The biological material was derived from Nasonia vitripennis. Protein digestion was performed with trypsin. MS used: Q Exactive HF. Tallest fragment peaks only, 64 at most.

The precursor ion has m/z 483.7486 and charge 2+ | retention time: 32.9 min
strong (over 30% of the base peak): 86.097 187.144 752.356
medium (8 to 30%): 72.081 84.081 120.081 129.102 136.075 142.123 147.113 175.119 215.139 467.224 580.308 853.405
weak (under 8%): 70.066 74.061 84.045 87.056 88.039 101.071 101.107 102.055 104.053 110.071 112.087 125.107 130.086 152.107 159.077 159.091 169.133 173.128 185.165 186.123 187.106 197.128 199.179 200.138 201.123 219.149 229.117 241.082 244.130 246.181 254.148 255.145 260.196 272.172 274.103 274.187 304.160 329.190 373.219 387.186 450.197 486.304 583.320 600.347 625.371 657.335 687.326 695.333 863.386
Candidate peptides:
1. LTGDLYER	near certain
Monoisotopic mass: 965.4818 Da; Share of listed intensity explained: 59%; Bond coverage: 7 of 7; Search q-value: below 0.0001; Neutral mass: 965.483 Da; Stretches of unproven order: none
Fragment assignments: [(86.097, "immonium L/I"), (752.356, "y6"), (187.144, "a2"), (136.075, "immonium Y"), (853.405, "y7"), (580.308, "y4"), (215.139, "b2"), (175.119, "y1"), (467.224, "y3"), (102.055, "immonium E"), (197.128, "b2-H2O"), (74.061, "immonium T"), (695.333, "y5"), (274.103, "int(TGD)"), (84.045, "immonium E-H2O"), (387.186, "b4"), (201.123, "int(DL-CO)"), (304.160, "y2"), (88.039, "immonium D"), (159.077, "int(TG)"), (112.087, "immonium R-NH3"), (254.148, "b3-H2O"), (229.117, "int(DL)"), (450.197, "y3-NH3")]